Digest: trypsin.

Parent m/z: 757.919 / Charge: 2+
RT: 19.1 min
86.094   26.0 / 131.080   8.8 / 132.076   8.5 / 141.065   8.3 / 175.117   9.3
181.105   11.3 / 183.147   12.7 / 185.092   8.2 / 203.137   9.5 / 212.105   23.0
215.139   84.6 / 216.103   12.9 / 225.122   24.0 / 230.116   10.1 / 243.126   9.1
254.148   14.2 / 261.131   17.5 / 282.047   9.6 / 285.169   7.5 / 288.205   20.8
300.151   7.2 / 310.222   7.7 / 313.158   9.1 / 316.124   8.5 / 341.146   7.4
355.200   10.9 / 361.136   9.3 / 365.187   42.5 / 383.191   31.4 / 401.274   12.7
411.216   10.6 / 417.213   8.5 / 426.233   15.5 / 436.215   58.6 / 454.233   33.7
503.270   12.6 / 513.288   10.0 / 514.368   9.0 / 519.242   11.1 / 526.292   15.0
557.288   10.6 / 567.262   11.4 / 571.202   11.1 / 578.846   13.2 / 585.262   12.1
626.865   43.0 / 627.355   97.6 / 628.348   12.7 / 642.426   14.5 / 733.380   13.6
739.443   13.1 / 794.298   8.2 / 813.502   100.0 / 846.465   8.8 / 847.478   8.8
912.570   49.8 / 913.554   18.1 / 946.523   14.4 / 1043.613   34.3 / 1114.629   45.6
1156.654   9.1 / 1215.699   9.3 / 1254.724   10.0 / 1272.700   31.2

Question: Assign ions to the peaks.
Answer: 175.12 [y1 +R] | 288.21 [y2 +I] | 401.27 [y3 +I] | 514.37 [y4 +L] | 642.43 [y5 +Q] | 813.50 [y7 +GN] | 912.57 [y8 +V] | 1043.61 [y9 +M] | 1114.63 [y10 +A] | 1215.70 [y11 +T] | 1272.70 [y12 +G] | 243.13 [b2 +EI] | 300.15 [b3 +G] | 739.44 [y6-17] | 1254.72 [y12-18] | 628.35 [y12-17^2] | 225.12 [b2-18] | 383.19 [b4-18] | 454.23 [b5-18] | 585.26 [b6-18] | 215.14 [a2] | 212.11 [int(GTA-18)] | 230.12 [int(GTA)] | 86.09 [imm. L/I]

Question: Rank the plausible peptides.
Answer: EIGTAMVGNQLIIR
Est. probability: 0.99

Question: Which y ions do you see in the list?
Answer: y1, y2, y3, y4, y5, y7, y8, y9, y10, y11 and y12.

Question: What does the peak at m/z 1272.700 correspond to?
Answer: m/z 1272.700 represents y12, namely the last 12 residues (GTAMVGNQLIIR), charge 1+.

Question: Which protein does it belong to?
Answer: Uncharacterized protein LOC100578592 (100578592, A0A7M7G9F1), residues 31 to 44.

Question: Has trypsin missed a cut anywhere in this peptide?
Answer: Zero missed sites.